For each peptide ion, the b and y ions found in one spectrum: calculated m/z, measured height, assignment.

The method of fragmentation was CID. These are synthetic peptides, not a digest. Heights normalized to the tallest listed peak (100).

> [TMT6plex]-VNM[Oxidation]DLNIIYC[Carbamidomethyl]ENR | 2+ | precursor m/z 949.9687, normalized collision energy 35
- 289.162; 6 [y2]
- 329.239; 12 [b1]
- 443.282; 12 [b2]
- 578.235; 12 [y4]
- 705.344; 35 [b4]
- 741.298; 29 [y5]
- 854.383; 24 [y6]
- 932.471; 6 [b6]
- 967.467; 12 [y7]
- 1045.555; 18 [b7]
- 1081.510; 18 [y8]
- 1158.639; 24 [b8]
- 1194.594; 100 [y9]
- 1309.620; 12 [y10]
- 1321.702; 12 [b9]
- 1570.699; 12 [y12]
- 1610.776; 6 [b11]

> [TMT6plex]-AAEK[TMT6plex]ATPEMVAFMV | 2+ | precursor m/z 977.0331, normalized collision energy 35
- 501.287; 2 [b3]
- 628.866; 9 [b8^2]
- 694.386; 25 [b9^2]
- 743.921; 42 [b10^2]
- 779.439; 100 [b11^2]
- 852.973; 93 [b12^2]
- 858.545; 2 [b4]
- 918.494; 21 [b13^2]
- 923.437; 3 [y8]
- 929.582; 4 [b5]
- 1030.630; 11 [b6]
- 1256.725; 2 [b8]
- 1387.766; 1 [b9]
- 1486.834; 2 [b10]
- 1557.871; 2 [b11]

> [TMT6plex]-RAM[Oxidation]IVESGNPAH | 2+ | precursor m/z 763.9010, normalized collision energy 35
- 324.167; 38 [y3]
- 582.263; 38 [y6]
- 602.321; 88 [b9^2]
- 650.848; 50 [b10^2]
- 686.366; 100 [b11^2]
- 711.306; 12 [y7]
- 816.496; 12 [b5]
- 945.539; 38 [b6]
- 1203.635; 75 [b9]
- 1371.725; 75 [b11]

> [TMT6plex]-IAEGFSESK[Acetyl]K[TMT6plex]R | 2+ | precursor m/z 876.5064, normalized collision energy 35
- 343.254; 25 [b1]
- 414.291; 21 [b2]
- 532.377; 5 [y2]
- 543.334; 38 [b3]
- 576.832; 2 [y7^2]
- 600.355; 12 [b4]
- 605.343; 46 [y8^2]
- 669.864; 7 [y9^2]
- 702.482; 5 [y3]
- 705.383; 14 [y10^2]
- 747.424; 22 [b5]
- 789.514; 100 [y4]
- 834.456; 17 [b6]
- 918.557; 7 [y5]
- 963.498; 32 [b7]
- 1005.589; 21 [y6]
- 1050.531; 4 [b8]
- 1152.657; 10 [y7]
- 1209.679; 60 [y8]
- 1220.636; 4 [b9]
- 1338.721; 21 [y9]
- 1409.759; 49 [y10]
- 1577.894; 18 [b10]

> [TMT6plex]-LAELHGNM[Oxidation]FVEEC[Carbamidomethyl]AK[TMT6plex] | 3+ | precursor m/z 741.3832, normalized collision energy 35
- 304.175; 3 [y3^2]
- 343.254; 12 [b1]
- 368.697; 1 [y4^2]
- 376.276; 39 [y1]
- 397.242; 8 [b5^2]
- 414.291; 9 [b2]
- 425.753; 6 [b6^2]
- 433.218; 5 [y5^2]
- 447.313; 32 [y2]
- 482.774; 22 [b7^2]
- 543.334; 42 [b3]
- 556.292; 41 [b8^2]
- 607.344; 77 [y3]
- 629.826; 100 [b9^2]
- 656.418; 29 [b4]
- 679.360; 92 [b10^2]
- 686.826; 9 [y9^2]
- 715.336; 17 [y10^2]
- 736.386; 23 [y4]
- 783.866; 12 [y11^2]
- 793.477; 31 [b5]
- 808.403; 63 [b12^2]
- 840.408; 52 [y12^2]
- 850.498; 8 [b6]
- 865.429; 97 [y5]
- 888.418; 18 [b13^2]
- 904.929; 4 [y13^2]
- 923.937; 26 [b14^2]
- 940.448; 8 [y14^2]
- 964.541; 44 [b7]
- 1111.577; 22 [b8]
- 1258.645; 3 [b9]
- 1372.644; 4 [y9]
- 1429.665; 2 [y10]

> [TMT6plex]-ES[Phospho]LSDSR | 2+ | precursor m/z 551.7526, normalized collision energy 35
- 175.119; 5 [y1]
- 262.151; 100 [y2]
- 359.213; 6 [b1]
- 372.650; 2 [y6^2]
- 377.178; 5 [y3]
- 464.210; 6 [y4]
- 526.211; 9 [b2]
- 577.294; 16 [y5]
- 639.295; 4 [b3]
- 726.327; 3 [b4]
- 744.292; 29 [y6]
- 841.354; 56 [b5]
- 928.386; 2 [b6]

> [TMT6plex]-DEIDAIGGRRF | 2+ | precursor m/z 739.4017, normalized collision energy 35
- 322.187; 3 [y2]
- 345.197; 16 [b1]
- 388.730; 8 [y7^2]
- 446.243; 3 [y8^2]
- 474.240; 11 [b2]
- 502.785; 3 [y9^2]
- 535.310; 1 [y4]
- 567.307; 50 [y10^2]
- 578.812; 9 [b9^2]
- 587.324; 8 [b3]
- 592.331; 5 [y5]
- 656.862; 87 [b10^2]
- 702.351; 100 [b4]
- 705.415; 1 [y6]
- 773.388; 4 [b5]
- 776.453; 69 [y7]
- 886.472; 5 [b6]
- 891.480; 3 [y8]
- 943.493; 2 [b7]
- 1000.515; 2 [b8]
- 1004.564; 5 [y9]
- 1133.606; 10 [y10]
- 1156.616; 7 [b9]